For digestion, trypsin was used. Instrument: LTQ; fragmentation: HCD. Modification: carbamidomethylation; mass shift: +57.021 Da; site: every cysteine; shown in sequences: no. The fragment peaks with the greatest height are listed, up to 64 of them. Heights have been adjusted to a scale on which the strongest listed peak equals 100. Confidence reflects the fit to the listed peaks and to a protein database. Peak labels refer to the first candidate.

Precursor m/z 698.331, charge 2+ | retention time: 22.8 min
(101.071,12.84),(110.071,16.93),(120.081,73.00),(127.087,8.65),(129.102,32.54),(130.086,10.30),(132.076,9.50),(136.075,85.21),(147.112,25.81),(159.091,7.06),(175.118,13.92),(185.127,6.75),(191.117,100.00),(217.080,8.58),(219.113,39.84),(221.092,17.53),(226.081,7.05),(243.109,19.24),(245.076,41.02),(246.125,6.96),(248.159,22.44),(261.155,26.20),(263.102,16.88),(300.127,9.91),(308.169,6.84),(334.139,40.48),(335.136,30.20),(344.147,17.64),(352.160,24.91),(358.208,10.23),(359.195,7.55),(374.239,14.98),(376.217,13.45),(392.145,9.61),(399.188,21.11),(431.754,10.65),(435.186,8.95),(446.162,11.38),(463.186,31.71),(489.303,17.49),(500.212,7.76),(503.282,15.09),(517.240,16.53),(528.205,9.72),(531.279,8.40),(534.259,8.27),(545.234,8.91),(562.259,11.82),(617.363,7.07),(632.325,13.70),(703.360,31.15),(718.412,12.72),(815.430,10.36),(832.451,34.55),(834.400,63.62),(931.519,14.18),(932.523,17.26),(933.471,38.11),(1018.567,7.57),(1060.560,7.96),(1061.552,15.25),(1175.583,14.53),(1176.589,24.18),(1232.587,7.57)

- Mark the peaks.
  immonium Q (101.071) | y1-H2O (129.102) | y1-NH3 (130.086) | immonium Y (136.075) | y1 (147.112) | b2 (221.092) | y2 (261.155) | internal-GNQ (300.127) | b3 (335.136) | y3 (374.239) | b4-NH3 (446.162) | b4 (463.186) | y4 (503.282) | b5-NH3 (545.234) | b5 (562.259) | y5 (632.325) | y6 (703.360) | y7 (834.400) | y8 (933.471) | y10 (1175.583) | y11 (1232.587)

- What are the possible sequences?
  YGNQVMAEELNK, probability 0.99
Probably mixed in: AFDEVNTQLQTK [z=2] - b2 (219.113) | y2 (248.159) | b3 (334.139) | y3 (376.217) | y4 (489.303) | y5 (617.363) | y6 (718.412) | y7 (832.451) | y8 (931.519) | y9 (1060.560)